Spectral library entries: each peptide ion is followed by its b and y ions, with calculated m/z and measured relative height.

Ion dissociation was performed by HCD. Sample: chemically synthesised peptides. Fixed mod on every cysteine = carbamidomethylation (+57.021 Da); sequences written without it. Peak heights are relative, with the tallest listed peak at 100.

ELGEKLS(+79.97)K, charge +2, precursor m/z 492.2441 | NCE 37
{147.113, 100} "y_1"
{243.134, 99} "b_2"
{300.155, 44} "b_3"
{314.111, 17} "y_2"
{429.198, 10} "b_4"
{555.290, 16} "y_4"
{670.377, 11} "b_6"
{741.354, 59} "y_6"

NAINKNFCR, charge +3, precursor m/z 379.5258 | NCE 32
{175.119, 62} "y_1"
{186.087, 14} "b_2"
{241.613, 7} "y_3^2+"
{299.171, 4} "b_3"
{335.150, 48} "y_2"
{362.682, 23} "y_5^2+"
{419.703, 34} "y_6^2+"
{476.245, 4} "y_7^2+"
{481.729, 4} "b_8^2+"
{482.218, 77} "y_3"
{511.764, 4} "y_8^2+"
{596.261, 100} "y_4"
{724.356, 27} "y_5"
{838.399, 21} "y_6"

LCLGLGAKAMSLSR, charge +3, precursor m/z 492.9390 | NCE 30
{175.119, 6} "y_1"
{262.151, 1} "y_2"
{274.122, 33} "b_2"
{375.235, 2} "y_3"
{387.206, 1} "b_3"
{396.723, 5} "y_7^2+"
{432.242, 3} "y_8^2+"
{444.228, 2} "b_4"
{460.753, 18} "y_9^2+"
{462.267, 12} "y_4"
{517.295, 12} "y_10^2+"
{545.805, 63} "y_11^2+"
{593.308, 12} "y_5"
{602.348, 100} "y_12^2+"
{664.345, 36} "y_6"
{682.363, 69} "y_13^2+"
{792.440, 15} "y_7"
{863.477, 7} "y_8"
{920.498, 21} "y_9"
{1033.582, 2} "y_10"
{1090.604, 8} "y_11"

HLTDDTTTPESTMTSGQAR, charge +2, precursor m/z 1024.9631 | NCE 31
{175.119, 6} "y_1"
{251.150, 100} "b_2"
{352.198, 8} "b_3"
{431.236, 4} "y_4"
{467.225, 11} "b_4"
{518.268, 3} "y_5"
{582.252, 15} "b_5"
{582.769, 3} "y_11^2+"
{619.316, 8} "y_6"
{683.299, 5} "b_6"
{750.356, 4} "y_7"
{766.333, 8} "b_14^2+"
{784.347, 6} "b_7"
{849.368, 9} "y_16^2+"
{851.404, 6} "y_8"
{885.395, 10} "b_8"
{938.436, 14} "y_9"
{1067.479, 4} "y_10"
{1164.531, 90} "y_11"
{1265.579, 22} "y_12"
{1366.627, 20} "y_13"
{1467.674, 24} "y_14"
{1582.701, 13} "y_15"
{1697.728, 12} "y_16"
{1798.776, 42} "y_17"
{1911.860, 5} "y_18"

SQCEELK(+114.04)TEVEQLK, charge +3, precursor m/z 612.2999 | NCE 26
{147.113, 9} "y_1"
{216.098, 50} "b_2"
{260.197, 5} "y_2"
{376.129, 8} "b_3"
{388.255, 7} "y_3"
{423.732, 6} "y_7^2+"
{495.221, 5} "b_7^2+"
{505.171, 6} "b_4"
{517.298, 20} "y_4"
{544.801, 35} "y_8^2+"
{545.745, 3} "b_8^2+"
{601.343, 12} "y_9^2+"
{610.267, 4} "b_9^2+"
{616.366, 44} "y_5"
{634.214, 14} "b_5"
{665.864, 4} "y_10^2+"
{730.386, 8} "y_11^2+"
{745.409, 36} "y_6"
{747.298, 19} "b_6"
{810.401, 100} "y_12^2+"
{846.457, 90} "y_7"
{989.436, 5} "b_7"
{1088.595, 9} "y_8"
{1201.679, 4} "y_9"
{1330.721, 3} "y_10"

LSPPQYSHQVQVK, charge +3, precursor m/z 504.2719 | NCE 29
{147.113, 10} "y_1"
{201.123, 23} "b_2"
{246.181, 6} "y_2"
{374.240, 3} "y_3"
{473.308, 6} "y_4"
{494.764, 3} "y_8^2+"
{558.793, 1} "y_9^2+"
{601.367, 6} "y_5"
{607.320, 63} "y_10^2+"
{655.846, 100} "y_11^2+"
{699.362, 13} "y_12^2+"
{738.426, 1} "y_6"
{825.458, 3} "y_7"
{988.521, 6} "y_8"
{1213.632, 4} "y_10"

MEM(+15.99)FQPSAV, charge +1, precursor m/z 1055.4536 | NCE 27
{261.090, 6} "b_2"
{373.208, 55} "y_4"
{408.126, 65} "b_3"
{501.267, 14} "y_5"
{555.194, 34} "b_4"
{648.335, 2} "y_6"
{683.253, 100} "b_5"
{780.305, 6} "b_6"
{795.371, 2} "y_7"
{867.338, 6} "b_7"
{938.375, 20} "b_8"

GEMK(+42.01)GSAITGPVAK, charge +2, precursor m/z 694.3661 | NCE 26
{147.113, 3} "y_1"
{187.071, 7} "b_2"
{218.150, 7} "y_2"
{318.112, 7} "b_3"
{414.271, 7} "y_4"
{471.293, 17} "y_5"
{488.217, 18} "b_4"
{535.814, 23} "y_11^2+"
{545.239, 4} "b_5"
{572.340, 27} "y_6"
{601.334, 49} "y_12^2+"
{632.271, 3} "b_6"
{685.424, 11} "y_7"
{703.308, 5} "b_7"
{756.461, 16} "y_8"
{816.392, 5} "b_8"
{843.493, 19} "y_9"
{900.515, 100} "y_10"
{917.440, 3} "b_9"
{1070.620, 19} "y_11"
{1170.582, 2} "b_12"
{1201.661, 5} "y_12"
{1241.620, 1} "b_13"

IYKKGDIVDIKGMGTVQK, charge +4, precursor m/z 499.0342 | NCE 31
{147.113, 44} "y_1"
{275.171, 16} "y_2"
{277.155, 13} "b_2"
{353.200, 16} "b_6^2+"
{374.240, 7} "y_3"
{392.553, 1} "y_11^3+"
{409.742, 6} "b_7^2+"
{424.737, 39} "y_8^2+"
{430.248, 4} "y_12^3+"
{444.262, 2} "b_12^3+"
{459.276, 5} "b_8^2+"
{475.287, 4} "y_4"
{481.279, 93} "y_9^2+"
{487.943, 2} "b_13^3+"
{516.790, 49} "b_9^2+"
{530.296, 14} "y_15^3+"
{532.309, 29} "y_5"
{538.792, 35} "y_10^2+"
{572.994, 44} "y_16^3+"
{573.332, 48} "b_10^2+"
{573.655, 21} "b_16^3+"
{588.326, 25} "y_11^2+"
{627.349, 100} "y_17^3+"
{637.379, 3} "b_11^2+"
{644.868, 10} "y_12^2+"
{663.349, 12} "y_6"
{665.890, 2} "b_12^2+"
{702.382, 9} "y_13^2+"
{705.393, 20} "b_6"
{720.371, 91} "y_7"
{730.893, 18} "y_14^2+"
{731.410, 13} "b_13^2+"
{759.921, 2} "b_14^2+"
{794.940, 38} "y_15^2+"
{810.445, 11} "b_15^2+"
{818.477, 7} "b_7"
{848.466, 15} "y_8"
{858.987, 2} "y_16^2+"
{859.979, 4} "b_16^2+"
{961.550, 2} "y_9"
{1032.572, 12} "b_9"
{1076.577, 4} "y_10"
{1145.656, 4} "b_10"

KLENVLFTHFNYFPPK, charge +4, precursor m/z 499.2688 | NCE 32
{147.113, 8} "y_1"
{171.113, 2} "y_3^2+"
{242.186, 4} "b_2"
{244.166, 42} "y_2"
{341.218, 100} "y_3"
{371.229, 6} "b_3"
{485.272, 25} "b_4"
{488.287, 7} "y_4"
{525.264, 35} "y_8^2+"
{541.803, 2} "b_9^2+"
{575.788, 17} "y_9^2+"
{584.340, 57} "b_5"
{615.338, 2} "b_10^2+"
{649.322, 30} "y_10^2+"
{651.350, 2} "y_5"
{672.359, 9} "b_11^2+"
{697.424, 2} "b_6"
{705.864, 9} "y_11^2+"
{753.891, 3} "b_12^2+"
{765.393, 7} "y_6"
{912.461, 15} "y_7"
{1049.520, 6} "y_8"
{1150.568, 2} "y_9"

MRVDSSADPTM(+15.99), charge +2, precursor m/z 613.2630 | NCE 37
{166.053, 39} "y_1"
{267.101, 20} "y_2"
{288.149, 4} "b_2"
{364.154, 23} "y_3"
{387.217, 1} "b_3"
{479.181, 2} "y_4"
{502.244, 18} "b_4"
{589.276, 3} "b_5"
{676.308, 6} "b_6"
{747.345, 10} "b_7"
{862.372, 100} "b_8"
{959.425, 2} "b_9"
{1060.473, 3} "b_10"

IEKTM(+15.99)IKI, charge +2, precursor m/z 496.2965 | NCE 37
{132.102, 43} "y_1"
{243.134, 65} "b_2"
{260.197, 99} "y_2"
{371.229, 20} "b_3"
{373.281, 30} "y_3"
{375.233, 13} "y_6^2+"
{430.749, 42} "b_7^2+"
{439.754, 19} "y_7^2+"
{472.277, 22} "b_4"
{520.316, 29} "y_4"
{619.312, 41} "b_5"
{621.364, 82} "y_5"
{749.459, 100} "y_6"
{860.491, 26} "b_7"
{878.502, 74} "y_7"

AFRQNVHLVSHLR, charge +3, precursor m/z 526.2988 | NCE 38
{175.119, 63} "y_1"
{219.113, 4} "b_2"
{288.203, 9} "y_2"
{309.161, 3} "b_5^2+"
{358.696, 3} "b_6^2+"
{375.214, 9} "b_3"
{425.262, 8} "y_3"
{427.225, 47} "b_7^2+"
{431.256, 10} "y_7^2+"
{483.767, 15} "b_8^2+"
{503.272, 6} "b_4"
{512.294, 56} "y_4"
{533.301, 4} "b_9^2+"
{537.812, 3} "y_9^2+"
{576.817, 4} "b_10^2+"
{611.362, 100} "y_5"
{617.315, 59} "b_5"
{645.347, 4} "b_11^2+"
{716.384, 91} "b_6"
{724.446, 85} "y_6"
{753.426, 5} "y_12^2+"
{853.443, 16} "b_7"
{861.505, 19} "y_7"

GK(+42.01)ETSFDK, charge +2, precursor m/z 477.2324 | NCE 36
{147.113, 51} "y_1"
{228.134, 83} "b_2"
{262.140, 100} "y_2"
{357.177, 13} "b_3"
{409.208, 48} "y_3"
{448.722, 4} "y_7^2+"
{496.240, 53} "y_4"
{597.288, 66} "y_5"
{726.330, 94} "y_6"